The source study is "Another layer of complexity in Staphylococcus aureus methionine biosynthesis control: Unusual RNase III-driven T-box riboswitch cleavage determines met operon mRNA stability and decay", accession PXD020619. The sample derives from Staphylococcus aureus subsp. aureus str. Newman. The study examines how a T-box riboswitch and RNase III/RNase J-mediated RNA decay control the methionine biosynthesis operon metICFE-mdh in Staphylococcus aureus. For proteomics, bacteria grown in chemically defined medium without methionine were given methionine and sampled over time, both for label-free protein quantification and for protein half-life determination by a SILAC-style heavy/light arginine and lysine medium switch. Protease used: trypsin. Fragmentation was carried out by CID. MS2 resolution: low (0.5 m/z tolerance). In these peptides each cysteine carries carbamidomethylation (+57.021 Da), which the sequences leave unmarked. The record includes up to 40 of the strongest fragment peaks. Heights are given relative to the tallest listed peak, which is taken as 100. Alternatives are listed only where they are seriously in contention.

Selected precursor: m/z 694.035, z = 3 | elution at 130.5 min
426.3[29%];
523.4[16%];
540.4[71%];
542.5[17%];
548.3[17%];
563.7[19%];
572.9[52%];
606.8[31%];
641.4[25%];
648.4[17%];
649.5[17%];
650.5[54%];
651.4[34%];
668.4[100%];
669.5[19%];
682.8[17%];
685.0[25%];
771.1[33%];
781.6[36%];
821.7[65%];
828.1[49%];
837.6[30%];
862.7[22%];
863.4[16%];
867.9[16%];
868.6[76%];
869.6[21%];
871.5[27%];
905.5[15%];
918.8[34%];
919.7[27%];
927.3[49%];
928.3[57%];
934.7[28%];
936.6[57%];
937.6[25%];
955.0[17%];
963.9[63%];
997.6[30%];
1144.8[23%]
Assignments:
m/z 668.4: y6
m/z 868.6: y8
m/z 540.4: y5
m/z 963.9: b19^2+
m/z 936.6: b10
m/z 928.3: b18^2+
m/z 650.5: b13^2+
m/z 572.9: y10^2+
m/z 828.1: b16^2+
m/z 781.6: y7
m/z 771.1: b15^2+
m/z 606.8: b12^2+
m/z 837.6: b9
m/z 997.6: y9
m/z 426.3: y4
m/z 871.5: b17^2+
m/z 641.4: b13-H2O^2+
m/z 937.6: b10 isotope
m/z 1144.8: y10
m/z 862.7: b17-H2O^2+
m/z 869.6: y8 isotope
m/z 669.5: y6 isotope
m/z 542.5: b11^2+
m/z 523.4: y5-NH3
Interpretation: K[+8.0142]EAGSAVDAVFESIQNSLAK[+8.0142] (99%)
Calculated monoisotopic mass: 2079.0819 Da
Cleavages seen: 11 of 19
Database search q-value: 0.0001
Species: Staphylococcus aureus
Measured neutral mass: 2079.083 Da